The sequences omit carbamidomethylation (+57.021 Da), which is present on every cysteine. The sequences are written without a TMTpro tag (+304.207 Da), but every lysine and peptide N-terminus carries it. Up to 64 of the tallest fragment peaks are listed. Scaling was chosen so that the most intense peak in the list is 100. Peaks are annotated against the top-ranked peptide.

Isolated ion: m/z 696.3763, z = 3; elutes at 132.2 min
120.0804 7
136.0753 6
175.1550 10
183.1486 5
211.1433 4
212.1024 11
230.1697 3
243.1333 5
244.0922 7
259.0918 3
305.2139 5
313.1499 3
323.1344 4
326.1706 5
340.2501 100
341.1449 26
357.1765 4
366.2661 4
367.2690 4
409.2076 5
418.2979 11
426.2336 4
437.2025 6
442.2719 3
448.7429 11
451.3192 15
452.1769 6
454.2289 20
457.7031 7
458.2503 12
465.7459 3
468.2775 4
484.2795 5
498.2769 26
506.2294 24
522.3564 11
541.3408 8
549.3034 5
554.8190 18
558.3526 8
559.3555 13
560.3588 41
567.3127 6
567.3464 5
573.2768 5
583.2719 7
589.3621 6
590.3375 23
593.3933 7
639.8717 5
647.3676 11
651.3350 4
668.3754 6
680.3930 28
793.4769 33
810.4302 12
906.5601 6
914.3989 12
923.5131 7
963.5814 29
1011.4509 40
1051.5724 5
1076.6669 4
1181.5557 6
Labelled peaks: {"458.25": "y3 +WPR", "573.28": "y4 +D", "914.40": "y7 +PED", "457.70": "y7^2+", "1011.45": "y8 +P", "506.23": "y8^2+", "1181.56": "y10 +GL", "418.30": "b1 +I", "680.39": "b3 +FD", "793.48": "b4 +L", "906.56": "b5 +I", "963.58": "b6 +G", "1076.67": "b7 +L", "120.08": "imm(F)", "305.21": "cleaved tag"}
Peptide call: IFDLIGLPPEDDWPR
Posterior probability: 0.99
Modifications: only the fixed ones
Molecular formula: C92[13C]7H148N20[15N]2O27
Calculated mass: 2086.1060 Da
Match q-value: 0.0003
From protein: Cyclin-dependent kinase 4 (CDK4, P11802)
Residues: 226-240
Species: Homo sapiens

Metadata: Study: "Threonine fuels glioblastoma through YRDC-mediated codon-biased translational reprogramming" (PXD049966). Sample: Homo sapiens. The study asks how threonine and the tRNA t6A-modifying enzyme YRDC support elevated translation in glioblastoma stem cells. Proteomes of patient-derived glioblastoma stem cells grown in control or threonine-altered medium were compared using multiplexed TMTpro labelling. The sample: strain: GSC456; material: glioblastoma stem cells; health: glioblastoma; fraction: 04. The enzyme used for digestion was trypsin. Setup: Orbitrap Fusion Lumos, HCD.